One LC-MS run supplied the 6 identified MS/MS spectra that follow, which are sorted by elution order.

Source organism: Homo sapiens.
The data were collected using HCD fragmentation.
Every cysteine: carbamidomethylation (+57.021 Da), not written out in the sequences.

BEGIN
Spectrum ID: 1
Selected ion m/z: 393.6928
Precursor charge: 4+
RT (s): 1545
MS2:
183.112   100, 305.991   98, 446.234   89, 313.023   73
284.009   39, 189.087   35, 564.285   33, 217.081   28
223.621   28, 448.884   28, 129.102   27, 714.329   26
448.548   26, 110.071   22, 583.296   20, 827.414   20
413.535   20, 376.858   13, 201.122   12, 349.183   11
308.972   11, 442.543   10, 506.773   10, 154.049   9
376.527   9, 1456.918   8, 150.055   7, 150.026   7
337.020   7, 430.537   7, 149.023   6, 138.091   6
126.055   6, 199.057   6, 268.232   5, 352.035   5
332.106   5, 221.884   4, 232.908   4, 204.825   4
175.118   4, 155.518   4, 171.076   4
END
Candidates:
  EVSEDGKIMHPSSR - firm
Theoretical neutral mass: 1570.7410 Da; Explained intensity: 38%
Peaks accounted for:
110.07: imm H
175.12: y1
201.12: a2
223.62: y4 2+
332.11: int(SED)
349.18: y3
376.53: y10 3+
446.23: y4
448.55: y12 3+
448.88: y12 3+ isotope
506.77: y9 2+
564.29: y10 2+
583.30: y5
714.33: y6
827.41: y7

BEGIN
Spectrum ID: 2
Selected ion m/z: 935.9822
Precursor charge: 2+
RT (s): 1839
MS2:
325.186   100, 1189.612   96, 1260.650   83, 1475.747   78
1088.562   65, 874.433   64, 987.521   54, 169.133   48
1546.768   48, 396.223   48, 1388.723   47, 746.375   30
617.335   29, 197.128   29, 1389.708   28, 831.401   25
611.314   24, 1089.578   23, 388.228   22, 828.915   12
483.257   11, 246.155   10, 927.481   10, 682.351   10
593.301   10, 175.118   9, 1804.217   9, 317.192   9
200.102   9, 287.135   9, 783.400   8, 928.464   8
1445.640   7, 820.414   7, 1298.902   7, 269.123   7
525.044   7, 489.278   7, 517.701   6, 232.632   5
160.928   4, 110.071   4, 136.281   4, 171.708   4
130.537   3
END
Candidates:
  PVQASQATTLQEQTAAAR - firm
Theoretical neutral mass: 1869.9545 Da; Explained intensity: 86%
Peaks accounted for:
169.13: a2
175.12: y1
197.13: b2
200.10: int(QA)
246.16: y2
269.12: int(QAS-H2O)
287.14: int(QAS)
317.19: y3
325.19: b3
388.23: y4
396.22: b4
483.26: b5
489.28: y5
593.30: b6-H2O
611.31: b6
617.34: y6
682.35: b7
746.38: y7
783.40: b8
828.92: y16-H2O 2+
874.43: y8
987.52: y9
1088.56: y10
1189.61: y11
1260.65: y12
1388.72: y13
1475.75: y14
1546.77: y15

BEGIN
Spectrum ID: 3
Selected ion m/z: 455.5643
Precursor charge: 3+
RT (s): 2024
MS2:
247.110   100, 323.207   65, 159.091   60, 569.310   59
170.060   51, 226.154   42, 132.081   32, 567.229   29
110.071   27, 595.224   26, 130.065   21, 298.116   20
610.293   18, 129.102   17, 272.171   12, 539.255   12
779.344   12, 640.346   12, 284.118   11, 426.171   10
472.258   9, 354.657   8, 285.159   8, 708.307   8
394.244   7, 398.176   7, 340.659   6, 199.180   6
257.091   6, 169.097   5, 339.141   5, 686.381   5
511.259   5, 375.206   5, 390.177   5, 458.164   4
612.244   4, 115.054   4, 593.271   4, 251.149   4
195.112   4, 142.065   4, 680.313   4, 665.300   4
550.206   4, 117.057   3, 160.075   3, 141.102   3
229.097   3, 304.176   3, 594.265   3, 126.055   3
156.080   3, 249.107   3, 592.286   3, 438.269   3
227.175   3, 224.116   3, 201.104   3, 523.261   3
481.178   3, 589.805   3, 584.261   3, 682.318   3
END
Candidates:
  WSSNHLAPPKPM - firm
Theoretical neutral mass: 1363.6707 Da; Explained intensity: 62%
Peaks accounted for:
110.07: imm H
141.10: int(AP-CO)
159.09: imm W
169.10: int(AP)
195.11: int(PP)
226.15: int(PK)
247.11: y2
251.15: int(HL)
285.16: y5 2+
298.12: b5-NH3 2+
323.21: int(PPK)
339.14: int(SNH)
354.66: b6-NH3 2+
375.21: y3
390.18: b7-NH3 2+
394.24: int(APPK)
426.17: int(SSNH)
458.16: b4-NH3
472.26: y4
569.31: y5
589.81: y11 2+
595.22: b5-NH3
640.35: y6
708.31: b6-NH3
779.34: b7-NH3

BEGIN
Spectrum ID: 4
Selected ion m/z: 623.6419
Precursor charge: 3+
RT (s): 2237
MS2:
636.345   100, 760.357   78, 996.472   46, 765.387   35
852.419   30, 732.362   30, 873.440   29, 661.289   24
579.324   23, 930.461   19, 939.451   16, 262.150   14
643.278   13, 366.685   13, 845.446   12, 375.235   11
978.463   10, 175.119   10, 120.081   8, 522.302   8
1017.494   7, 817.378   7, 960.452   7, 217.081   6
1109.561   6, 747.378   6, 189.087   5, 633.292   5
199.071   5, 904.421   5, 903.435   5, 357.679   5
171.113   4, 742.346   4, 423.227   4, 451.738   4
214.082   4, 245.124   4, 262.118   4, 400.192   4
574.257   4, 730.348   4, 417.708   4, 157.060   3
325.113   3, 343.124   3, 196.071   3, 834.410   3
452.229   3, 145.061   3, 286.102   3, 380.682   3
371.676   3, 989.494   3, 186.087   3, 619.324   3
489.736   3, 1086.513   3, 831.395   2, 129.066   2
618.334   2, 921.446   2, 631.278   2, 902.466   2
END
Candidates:
  GADRSSSVLGSSEGGFLSR - firm
Theoretical neutral mass: 1867.9024 Da; Explained intensity: 88%
Peaks accounted for:
120.08: imm F
129.07: b2
145.06: int(GS)
171.11: int(LG)
175.12: y1
189.09: int(SE-CO)
199.07: int(SE-H2O)
217.08: int(SE)
245.12: y2-NH3
262.12: int(GGF)
262.15: y2
371.68: b8-H2O 2+
375.24: y3
380.68: b8 2+
400.19: b4
417.71: y8-H2O 2+
489.74: y10-H2O 2+
522.30: y4
574.26: b6
579.32: y5
618.33: y6-H2O
619.32: y6-NH3
633.29: a7
636.35: y6
643.28: b7-H2O
661.29: b7
732.36: a8
742.35: b8-H2O
747.38: y7-H2O
760.36: b8
765.39: y7
834.41: y8-H2O
845.45: a9
852.42: y8
873.44: b9
902.47: a10
921.45: y9-H2O
930.46: b10
939.45: y9
978.46: y10-H2O
989.49: a11
996.47: y10
1017.49: b11
1086.51: b12-H2O
1109.56: y11

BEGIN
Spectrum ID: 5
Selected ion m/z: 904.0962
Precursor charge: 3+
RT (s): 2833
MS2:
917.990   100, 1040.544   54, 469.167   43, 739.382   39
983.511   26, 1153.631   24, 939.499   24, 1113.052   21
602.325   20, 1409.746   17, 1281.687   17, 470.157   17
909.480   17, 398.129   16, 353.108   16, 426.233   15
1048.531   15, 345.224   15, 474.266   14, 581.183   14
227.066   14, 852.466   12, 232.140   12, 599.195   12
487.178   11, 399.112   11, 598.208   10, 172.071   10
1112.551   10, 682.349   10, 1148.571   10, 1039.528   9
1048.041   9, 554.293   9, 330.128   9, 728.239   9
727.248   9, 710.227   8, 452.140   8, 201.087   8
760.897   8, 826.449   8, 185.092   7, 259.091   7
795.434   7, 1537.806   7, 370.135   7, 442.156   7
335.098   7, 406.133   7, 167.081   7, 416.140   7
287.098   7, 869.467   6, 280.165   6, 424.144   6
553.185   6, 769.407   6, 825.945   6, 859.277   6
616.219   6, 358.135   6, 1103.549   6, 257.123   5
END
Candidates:
  [+42.0106]-EDSNAGEMPSLQQQITSLHQELGR - firm
Theoretical neutral mass: 2709.2664 Da; Explained intensity: 64%
Peaks accounted for:
167.08: int(PS-H2O)
185.09: int(PS)
232.14: y2
257.12: int(QQ)
259.09: a2
345.22: y3
426.23: int(PSLQ)
474.27: y4
554.29: int(PSLQQ)
598.21: b6-H2O
599.20: b6-NH3
602.33: y5
616.22: b6
682.35: int(PSLQQQ)
727.25: b7-H2O
728.24: b7-NH3
739.38: y6
760.90: y13-NH3 2+
769.41: y13 2+
825.95: y14 2+
826.45: y14 2+ isotope
852.47: y7
859.28: b8-NH3
869.47: y15 2+
909.48: y16-NH3 2+
917.99: y16 2+
939.50: y8
983.51: y17 2+
1039.53: y18-NH3 2+
1040.54: y9
1048.04: y18 2+
1103.55: y20-NH3 2+
1153.63: y10
1281.69: y11
1409.75: y12
1537.81: y13

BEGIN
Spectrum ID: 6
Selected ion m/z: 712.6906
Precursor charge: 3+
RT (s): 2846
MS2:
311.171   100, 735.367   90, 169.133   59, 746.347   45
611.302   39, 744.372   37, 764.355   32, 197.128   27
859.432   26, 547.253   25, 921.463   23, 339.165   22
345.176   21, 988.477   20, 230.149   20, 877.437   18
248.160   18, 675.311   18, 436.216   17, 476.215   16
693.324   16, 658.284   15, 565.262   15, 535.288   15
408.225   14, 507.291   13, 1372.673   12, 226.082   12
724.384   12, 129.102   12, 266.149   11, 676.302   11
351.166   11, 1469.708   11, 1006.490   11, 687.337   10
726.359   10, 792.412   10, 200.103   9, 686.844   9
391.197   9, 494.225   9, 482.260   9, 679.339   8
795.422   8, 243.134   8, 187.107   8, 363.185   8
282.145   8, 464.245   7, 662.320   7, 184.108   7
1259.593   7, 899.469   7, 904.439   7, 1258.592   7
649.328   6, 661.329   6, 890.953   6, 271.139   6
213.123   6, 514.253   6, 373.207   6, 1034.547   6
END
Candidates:
  [-17.0265]-QNLPVNPPSSLEIAQAMDTK - firm
Theoretical neutral mass: 2135.0569 Da; Explained intensity: 82%
Peaks accounted for:
129.10: y1-H2O
169.13: int(PV-CO)
197.13: int(PV)
200.10: int(AQ)
226.08: b2
230.15: y2-H2O
243.13: int(LE)
248.16: y2
271.14: int(AQA)
282.15: int(PPS)
311.17: a3
339.17: b3
345.18: y3-H2O
363.19: y3
408.23: a4
436.22: b4
476.22: y4-H2O
482.26: int(PPSSL)
494.23: y4
507.29: a5
514.25: int(PSSLE)
535.29: b5
547.25: y5-H2O
565.26: y5
611.30: int(PPSSLE)
649.33: b6
675.31: y6-H2O
676.30: y6-NH3
686.84: y13-H2O 2+
687.34: y13-NH3 2+
693.32: y6
735.37: y14-H2O 2+
744.37: y14 2+
746.35: y7-H2O
764.36: y7
859.43: y8-H2O
877.44: y8
890.95: y17-NH3 2+
899.47: y17 2+
988.48: y9-H2O
1006.49: y9
1372.67: y13-H2O
1469.71: y14-H2O